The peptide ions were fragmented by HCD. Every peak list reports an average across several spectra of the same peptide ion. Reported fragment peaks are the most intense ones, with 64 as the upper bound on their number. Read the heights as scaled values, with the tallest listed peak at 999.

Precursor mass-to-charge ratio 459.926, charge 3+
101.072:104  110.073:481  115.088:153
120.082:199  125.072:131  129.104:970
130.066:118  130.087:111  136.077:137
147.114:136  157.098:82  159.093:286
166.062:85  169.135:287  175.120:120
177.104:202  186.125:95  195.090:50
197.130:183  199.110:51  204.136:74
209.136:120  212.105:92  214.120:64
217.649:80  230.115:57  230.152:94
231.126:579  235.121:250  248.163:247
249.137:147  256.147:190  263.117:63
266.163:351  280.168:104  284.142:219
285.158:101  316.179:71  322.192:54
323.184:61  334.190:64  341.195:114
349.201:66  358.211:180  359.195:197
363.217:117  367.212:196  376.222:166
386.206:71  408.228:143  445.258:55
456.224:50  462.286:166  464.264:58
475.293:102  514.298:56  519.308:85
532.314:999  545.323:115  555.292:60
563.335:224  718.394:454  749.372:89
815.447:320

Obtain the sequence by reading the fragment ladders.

The precursor ion (m/z 459.926, charge 3+) has a neutral mass of 1376.756 Da.

y series (read from the C-terminus; start 19.018, water plus a proton):
y1 147.114: +128.096 = K
y2 248.163: +101.049 = T
y3 376.222: +128.059 = Q
y4 475.293: +99.071 = V
y5 532.314: +57.021 = G
y6 718.394: +186.080 = W
y7 815.447: +97.053 = P
Subtracting the last y ion from MH+: 562.32 = a gap (residues unknown)

b ions: N-terminus first, starting mass one proton (1.007):
b2 266.163: +265.156 = a gap (could be H + K, in either order)
b3 363.217: +97.054 = P
b4 462.286: +99.069 = V
b5 563.335: +101.049 = T

So far the sequence reads [gap 265.156]PVTPWGVQTK, with masses in place of the unread parts.

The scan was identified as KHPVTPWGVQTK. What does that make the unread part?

265.156 = KH (calculated 265.154)
Whole peptide: calculated 1376.756 Da, measured 1376.756.

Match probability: 99%
Peak labels:
- 101.072: imm Q
- 110.073: imm H
- 125.072: b2-NH3++
- 129.104: y1-H2O
- 130.087: y1-NH3
- 147.114: y1
- 157.098: int(GV)
- 159.093: imm W
- 169.135: int(PV-CO)
- 197.130: int(PV)
- 199.110: int(TP)
- 212.105: int(QT-H2O)
- 230.115: int(QT)
- 230.152: y2-H2O
- 235.121: int(HP)
- 248.163: y2
- 249.137: b2-NH3
- 256.147: int(PW-CO)
- 266.163: b2
- 284.142: int(PW)
- 285.158: int(GVQ)
- 334.190: int(HPV)
- 358.211: y3-H2O
- 359.195: y3-NH3
- 363.217: b3
- 376.222: y3
- 386.206: int(GVQT)
- 408.228: y7++
- 445.258: b4-NH3
- 462.286: b4
- 475.293: y4
- 514.298: y5-H2O
- 532.314: y5
- 545.323: b5-H2O
- 563.335: b5
- 718.394: y6
- 815.447: y7